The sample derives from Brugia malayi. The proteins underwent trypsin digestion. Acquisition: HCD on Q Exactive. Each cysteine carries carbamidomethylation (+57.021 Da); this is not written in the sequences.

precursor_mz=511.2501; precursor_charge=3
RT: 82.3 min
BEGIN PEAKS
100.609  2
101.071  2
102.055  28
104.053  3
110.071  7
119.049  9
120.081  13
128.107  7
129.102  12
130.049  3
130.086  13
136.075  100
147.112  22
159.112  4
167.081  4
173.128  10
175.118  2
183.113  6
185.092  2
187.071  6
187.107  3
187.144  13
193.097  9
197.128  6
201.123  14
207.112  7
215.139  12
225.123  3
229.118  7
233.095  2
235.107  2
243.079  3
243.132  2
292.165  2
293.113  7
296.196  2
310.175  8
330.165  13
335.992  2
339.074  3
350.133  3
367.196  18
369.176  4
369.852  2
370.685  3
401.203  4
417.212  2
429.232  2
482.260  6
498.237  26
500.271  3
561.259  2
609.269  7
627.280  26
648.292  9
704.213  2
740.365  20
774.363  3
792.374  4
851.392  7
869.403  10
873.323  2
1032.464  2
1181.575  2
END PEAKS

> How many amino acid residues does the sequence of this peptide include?
Number of residues: 13.

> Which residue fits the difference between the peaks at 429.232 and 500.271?
Here the gap is 71.039, a match for alanine (A) with its residue mass of 71.037.

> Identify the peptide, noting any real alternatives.
VTLDAYELEMGYK (prob. 0.99)

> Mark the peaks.
102.06 = immonium E | 104.05 = immonium M | 129.10 = y1-18 | 130.09 = y1-17 | 136.08 = immonium Y | 147.11 = y1 | 173.13 = a2 | 183.11 = b2-18 | 187.07 = int(DA) | 187.14 = int(TL-28) | 197.13 = int(TL-18) | 201.12 = b2 | 207.11 = int(AY-28) | 215.14 = int(TL) | 225.12 = int(EL-18) | 229.12 = int(LD) | 235.11 = int(AY) | 243.13 = int(EL) | 292.17 = y2-18 | 293.11 = int(YE) | 296.20 = b3-18 | 310.18 = y2 | 330.17 = int(TLD) | 350.13 = int(DAY) | 367.20 = y3 | 370.69 = y6^2 | 401.20 = int(TLDA) | 429.23 = b4 | 482.26 = b5-18 | 498.24 = y4 | 500.27 = b5 | 609.27 = y5-18 | 627.28 = y5 | 740.37 = y6 | 774.36 = b7-18 | 792.37 = b7 | 851.39 = y7-18 | 869.40 = y7 | 1032.46 = y8

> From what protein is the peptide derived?
Bm6990 (Bm6990, A0A1U7F3R9), residues 2016 to 2028; number of other genes with the same peptide: 1.